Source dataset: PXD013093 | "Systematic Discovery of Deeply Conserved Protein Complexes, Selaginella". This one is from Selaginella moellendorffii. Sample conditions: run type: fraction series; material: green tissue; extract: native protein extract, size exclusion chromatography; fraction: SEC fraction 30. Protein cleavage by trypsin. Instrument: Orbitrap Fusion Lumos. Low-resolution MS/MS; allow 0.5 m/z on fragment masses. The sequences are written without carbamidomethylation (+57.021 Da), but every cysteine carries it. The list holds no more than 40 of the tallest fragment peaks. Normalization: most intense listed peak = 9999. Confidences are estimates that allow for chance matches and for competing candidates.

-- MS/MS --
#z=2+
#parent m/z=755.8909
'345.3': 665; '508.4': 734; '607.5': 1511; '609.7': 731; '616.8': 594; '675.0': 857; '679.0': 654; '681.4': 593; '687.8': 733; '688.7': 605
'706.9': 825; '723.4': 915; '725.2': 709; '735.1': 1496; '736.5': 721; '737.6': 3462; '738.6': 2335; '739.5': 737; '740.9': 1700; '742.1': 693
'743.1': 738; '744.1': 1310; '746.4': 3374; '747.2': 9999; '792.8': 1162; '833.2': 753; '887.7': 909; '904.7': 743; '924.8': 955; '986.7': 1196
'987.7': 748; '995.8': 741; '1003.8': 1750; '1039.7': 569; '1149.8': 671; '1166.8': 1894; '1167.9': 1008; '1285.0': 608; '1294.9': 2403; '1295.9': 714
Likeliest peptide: QVQCAGFIVYKPT
Conf.: firm, 99%
Lower-ranked matches: none
Mass error: +1.5 ppm
Matched intensity: 50%
Bonds covered: 6 of 12
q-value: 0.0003
From protein: Ribulose bisphosphate carboxylase small subunit, chloroplastic (RBCS, D8T7L5)
Order taken from the database: Q1-C4, G6-I8, P12-T13
Assigned peaks:
747.2: precursor-H2O²⁺
1294.9: b11
1166.8: b10
1003.8: b9
607.5: y5
986.7: b9-NH3
1167.9: b10 iso1
924.8: y8
887.7: b8-NH3
987.7: b9-NH3 iso1
904.7: b8
995.8: y9
508.4: y4
1295.9: b11 iso1
1149.8: b10-NH3
345.3: y3